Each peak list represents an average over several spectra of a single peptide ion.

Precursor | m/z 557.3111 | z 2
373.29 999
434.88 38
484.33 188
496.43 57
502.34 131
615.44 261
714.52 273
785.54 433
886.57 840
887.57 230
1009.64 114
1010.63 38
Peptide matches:
1. NLTAVLEPEK: 99%
PTMs: none
Molecular formula: C49H84N12O17
Calculated mass: 1112.6077 Da
Explained intensity: 94%
Bonds covered: 6 of 9
Residues the ladder does not order: N1-L2, P8-K10
Annotation:
373.29,y3
434.88,y8-H2O++
484.33,y4-H2O
502.34,y4
615.44,y5
714.52,y6
785.54,y7
886.57,y8
887.57,y8 M+1

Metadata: Taxonomy: Zea mays. Fragmentation by HCD. Fragment m/z values are accurate only to about 0.5.